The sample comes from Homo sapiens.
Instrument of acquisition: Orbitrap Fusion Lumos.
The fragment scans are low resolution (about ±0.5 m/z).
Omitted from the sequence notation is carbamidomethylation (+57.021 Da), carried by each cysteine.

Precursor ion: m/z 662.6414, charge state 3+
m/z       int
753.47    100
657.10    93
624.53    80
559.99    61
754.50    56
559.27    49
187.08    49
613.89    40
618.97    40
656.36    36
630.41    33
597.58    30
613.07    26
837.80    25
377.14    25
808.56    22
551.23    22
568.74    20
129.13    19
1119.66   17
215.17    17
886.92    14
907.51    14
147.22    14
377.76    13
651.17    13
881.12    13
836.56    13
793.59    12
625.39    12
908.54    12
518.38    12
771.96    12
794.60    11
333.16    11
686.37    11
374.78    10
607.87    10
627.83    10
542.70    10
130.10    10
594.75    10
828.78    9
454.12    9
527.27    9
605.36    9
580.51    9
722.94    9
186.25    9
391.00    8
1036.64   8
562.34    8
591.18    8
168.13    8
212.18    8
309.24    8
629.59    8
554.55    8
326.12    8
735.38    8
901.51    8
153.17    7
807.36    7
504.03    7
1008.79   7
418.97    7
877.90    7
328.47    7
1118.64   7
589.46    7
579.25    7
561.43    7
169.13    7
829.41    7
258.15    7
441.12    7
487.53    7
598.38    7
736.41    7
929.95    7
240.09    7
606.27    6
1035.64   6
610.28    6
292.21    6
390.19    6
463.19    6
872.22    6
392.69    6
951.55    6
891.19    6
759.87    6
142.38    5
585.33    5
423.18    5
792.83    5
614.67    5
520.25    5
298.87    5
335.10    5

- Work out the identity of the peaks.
  147.22  y1 +K
333.16  y3 +GE
559.27  y5 +PE
656.36  y6 +P
753.47  y7 +P
808.56  y14^2
258.15  y2-18
735.38  y7-18
836.56  y8-98
418.97  y8-98^2
168.13  b2-18
240.09  b3-17
129.13  y1-18 or b3^2
186.25  b2 or b4^2
630.41  precursor-98^3
754.50  y7 M+1

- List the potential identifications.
  QGANSRPVNQT(ph)PPPEGEK (confident, 99%)

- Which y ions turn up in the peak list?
  y1, y3, y5, y6, y7 and y14.